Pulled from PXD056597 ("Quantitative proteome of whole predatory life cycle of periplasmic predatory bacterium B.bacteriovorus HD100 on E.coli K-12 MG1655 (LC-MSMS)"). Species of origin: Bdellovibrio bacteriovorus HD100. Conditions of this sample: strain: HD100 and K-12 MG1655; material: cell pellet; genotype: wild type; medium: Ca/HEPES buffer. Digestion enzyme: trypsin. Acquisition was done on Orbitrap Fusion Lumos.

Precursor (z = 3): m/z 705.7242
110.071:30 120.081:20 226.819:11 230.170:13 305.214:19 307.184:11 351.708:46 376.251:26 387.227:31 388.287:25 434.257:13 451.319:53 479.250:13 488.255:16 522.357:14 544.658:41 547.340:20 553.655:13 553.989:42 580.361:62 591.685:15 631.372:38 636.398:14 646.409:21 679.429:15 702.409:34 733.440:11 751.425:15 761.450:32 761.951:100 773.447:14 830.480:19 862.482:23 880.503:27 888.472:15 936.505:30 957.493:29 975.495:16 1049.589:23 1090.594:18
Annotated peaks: 580.361 (y(2)), 451.319 (y(1)), 631.372 (b(4)), 702.409 (b(5)), 957.493 (b(8)-H2O), 880.503 (y(5)), 376.251 (b(1)), 120.081 (imm(F)), 305.214 (tag ion), 888.472 (b(7)), 679.429 (y(3)), 773.447 (b(6))
Possible sequences:
#1 [TMTpro]-APSAAADSFISNVEK[TMTpro] (99%)
Mods: a TMTpro tag on the N-terminus and a TMTpro tag on K15 | Precursor error: +0.1 ppm | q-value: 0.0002 | Protein: Putative phosphate regulon protein (Bd2761, Q6MJL4) | Position in protein: 266-280 | Order taken from the database: P2-A4, S8-I10, S11-N12
Apparently also in the isolation window: [TMTpro]-EIVSELDK[TMTpro]HIIGQDNAK[TMTpro] [z=4] - 522.357 (y(2)), 547.340 (b(2)), 636.398 (y(3)), 646.409 (b(3)), 733.440 (b(4)), 751.425 (y(4)), 862.482 (b(5)), 936.505 (y(6)), 1049.589 (y(7)), 1090.594 (b(7))